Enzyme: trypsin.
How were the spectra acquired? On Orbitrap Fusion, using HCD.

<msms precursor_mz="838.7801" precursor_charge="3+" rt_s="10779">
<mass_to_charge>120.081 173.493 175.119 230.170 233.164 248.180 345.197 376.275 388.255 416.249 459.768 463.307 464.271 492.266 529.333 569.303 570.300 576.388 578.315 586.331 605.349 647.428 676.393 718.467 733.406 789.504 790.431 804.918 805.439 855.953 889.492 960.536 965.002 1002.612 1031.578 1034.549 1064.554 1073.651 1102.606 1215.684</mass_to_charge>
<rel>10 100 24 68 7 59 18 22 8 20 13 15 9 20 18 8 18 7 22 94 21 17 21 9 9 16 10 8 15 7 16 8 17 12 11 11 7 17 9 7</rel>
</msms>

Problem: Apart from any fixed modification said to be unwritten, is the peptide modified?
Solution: Yes, this peptide carries a TMT 6/10/11-plex tag on the N-terminus.

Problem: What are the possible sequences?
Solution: [TMT6plex]-WLFETQPLDAINRDPSQVR (confidence 0.99)

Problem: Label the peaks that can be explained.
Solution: imm(F) 120.081, y1 175.119, cleaved tag 230.170, a1 388.255, b1 416.249, b2 529.333, y5-NH3 569.303, y10 2+ 578.315, y5 586.331, b3 676.393, y14 2+ 804.918, b4 805.439, b14 2+ 965.002, b6 1034.549
Likely also present: [TMT6plex]-DFLAGGVAAAISK[TMT6plex]/2 at m/z 839.50, with y1 376.275, y2 463.307, b2 492.266, y3 576.388, b3 605.349, y4 647.428, y5 718.467, b5 733.406, y6 789.504, b6 790.431, b7 889.492, b8 960.536, y9 1002.612, b9 1031.578, y10 1073.651, b10 1102.606, b11 1215.684